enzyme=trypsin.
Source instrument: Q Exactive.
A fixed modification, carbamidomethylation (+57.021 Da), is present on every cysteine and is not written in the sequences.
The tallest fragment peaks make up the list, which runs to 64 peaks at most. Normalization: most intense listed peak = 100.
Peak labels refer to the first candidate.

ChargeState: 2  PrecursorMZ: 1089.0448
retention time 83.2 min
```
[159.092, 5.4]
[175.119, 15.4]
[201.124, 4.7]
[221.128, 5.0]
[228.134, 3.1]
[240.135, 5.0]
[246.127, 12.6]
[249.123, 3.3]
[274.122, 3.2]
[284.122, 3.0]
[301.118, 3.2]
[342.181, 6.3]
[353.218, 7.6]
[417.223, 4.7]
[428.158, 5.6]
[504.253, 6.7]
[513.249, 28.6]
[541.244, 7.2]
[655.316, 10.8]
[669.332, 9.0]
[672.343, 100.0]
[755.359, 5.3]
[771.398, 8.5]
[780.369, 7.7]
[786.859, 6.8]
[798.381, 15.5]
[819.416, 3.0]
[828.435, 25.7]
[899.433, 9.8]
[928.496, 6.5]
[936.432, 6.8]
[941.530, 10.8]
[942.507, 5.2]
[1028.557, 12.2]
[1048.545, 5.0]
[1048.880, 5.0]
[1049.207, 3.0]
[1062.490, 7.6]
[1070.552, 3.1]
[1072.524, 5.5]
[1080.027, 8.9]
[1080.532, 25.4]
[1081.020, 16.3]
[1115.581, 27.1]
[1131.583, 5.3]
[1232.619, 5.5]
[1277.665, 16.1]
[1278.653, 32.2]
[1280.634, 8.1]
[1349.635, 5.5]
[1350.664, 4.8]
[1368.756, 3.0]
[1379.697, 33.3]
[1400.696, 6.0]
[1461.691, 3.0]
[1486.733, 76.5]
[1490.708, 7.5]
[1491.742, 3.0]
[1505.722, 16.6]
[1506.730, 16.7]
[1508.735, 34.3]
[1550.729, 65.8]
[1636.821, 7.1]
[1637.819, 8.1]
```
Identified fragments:
175.12  y(1) +R
417.22  y(4) +GNA
504.25  y(5) +S
672.34  y(7) +PA
771.40  y(8) +V
828.44  y(9) +G
941.53  y(10) +L
1028.56  y(11) +S
1115.58  y(12) +S
1278.65  y(13) +Y
1379.70  y(14) +T
1508.74  y(15) +E
1636.82  y(16) +K
274.12  b(2) +CL
428.16  b(4) +N[-17.0265]G
541.24  b(5) +L
669.33  b(6) +K
798.38  b(7) +E
899.43  b(8) +T
1062.49  b(9) +Y
1349.64  b(12) +SSL
1505.72  b(14) +GV
655.32  y(7)-NH3
1490.71  y(15)-H2O
780.37  b(7)-H2O
246.13  a(2)
513.25  a(5)
1080.03  precursor-H2O^2
1080.53  precursor-NH3^2
201.12  int. SL
1506.73  b(14) iso1
1637.82  y(16) iso1
Suggested sequence: CLN[-17.0265]GLKETYSSLGVPASGNAR
Estimated confidence: favoured
Neutral mass: 2176.075 Da